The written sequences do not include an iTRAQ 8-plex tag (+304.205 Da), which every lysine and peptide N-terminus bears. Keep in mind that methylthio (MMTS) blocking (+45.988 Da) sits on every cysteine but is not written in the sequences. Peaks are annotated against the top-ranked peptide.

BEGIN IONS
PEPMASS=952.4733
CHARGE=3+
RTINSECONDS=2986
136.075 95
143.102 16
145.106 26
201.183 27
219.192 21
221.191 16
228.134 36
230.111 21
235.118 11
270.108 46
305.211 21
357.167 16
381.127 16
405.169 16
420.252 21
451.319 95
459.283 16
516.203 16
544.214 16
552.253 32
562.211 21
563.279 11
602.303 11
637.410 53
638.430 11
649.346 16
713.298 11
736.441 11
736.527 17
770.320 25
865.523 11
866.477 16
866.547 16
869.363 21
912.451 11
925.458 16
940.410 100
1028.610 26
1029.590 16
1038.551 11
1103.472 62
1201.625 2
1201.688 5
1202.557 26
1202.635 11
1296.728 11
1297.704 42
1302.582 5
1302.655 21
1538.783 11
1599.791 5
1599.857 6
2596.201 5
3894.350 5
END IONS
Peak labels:
* 451.319 = y1
* 637.410 = y3
* 865.523 = y5
* 1028.610 = y6
* 1297.704 = y9
* 649.346 = y9²⁺
* 713.298 = b4
* 770.320 = b5
* 869.363 = b6
* 940.410 = b7
* 1103.472 = b8
* 1202.557 = b9
* 228.134 = internal VQ
* 270.108 = internal PGD
* 562.211 = internal PGDYE
* 136.075 = Y immonium
* 305.211 = tag ion
Peptide call: DGSCGVAYVVQEPGDYEVSVK
Match probability: 99%
Mods: only the fixed ones; Molecular formula: C110[13C]14H195N29[15N]2O41S2; Calculated monoisotopic mass: 2854.3979 Da; Precursor mass error: +0.1 ppm; Backbone bonds with an ion: 11 of 20; Protein's organism: Homo sapiens; Residues the ladder does not order: D1-C4, V10-E12, P13-D15, E17-V18, S19-V20

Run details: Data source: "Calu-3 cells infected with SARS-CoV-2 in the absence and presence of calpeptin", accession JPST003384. The sample comes from Homo sapiens. The sample: strain: Calu-3; material: cells. Proteolysis was carried out with trypsin. Acquisition instrument: TripleTOF 5600.